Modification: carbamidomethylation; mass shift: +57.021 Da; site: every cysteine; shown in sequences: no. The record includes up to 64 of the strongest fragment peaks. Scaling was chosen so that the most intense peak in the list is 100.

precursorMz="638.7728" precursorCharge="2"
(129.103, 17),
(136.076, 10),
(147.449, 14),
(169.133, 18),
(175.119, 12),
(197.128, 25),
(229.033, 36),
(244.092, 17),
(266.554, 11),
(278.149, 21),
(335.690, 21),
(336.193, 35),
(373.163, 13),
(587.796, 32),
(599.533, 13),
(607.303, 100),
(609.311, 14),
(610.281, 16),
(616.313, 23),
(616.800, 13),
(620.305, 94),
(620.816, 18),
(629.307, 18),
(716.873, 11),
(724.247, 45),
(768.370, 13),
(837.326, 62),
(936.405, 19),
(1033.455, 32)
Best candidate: ENPVINDCCR
Conf.: very strong, 99%
Modified residues: only the fixed ones
Chemical formula: C49H81N17O19S2
Explained intensity: 24%
Cleavages seen: 5 of 9
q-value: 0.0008
From protein: TRPM8 channel-associated factor 1 (TCAF1, Q9Y4C2)
Taxon: Homo sapiens
Measured neutral mass: 1275.531 Da
Stretches of unproven order: E1-N2, N6-C9
Peak assignments: y1 (175.119); y5 (724.247); y6 (837.326); y7 (936.405); y8 (1033.455); b2 (244.092)

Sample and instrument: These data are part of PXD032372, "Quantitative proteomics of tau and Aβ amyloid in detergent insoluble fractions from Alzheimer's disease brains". The specimen is from Homo sapiens. Recorded for this sample: material: frontal cortex; clinical group: Alzheimer's disease. Enzyme used for proteolysis: trypsin. Fragmentation: HCD; instrument: Orbitrap Eclipse.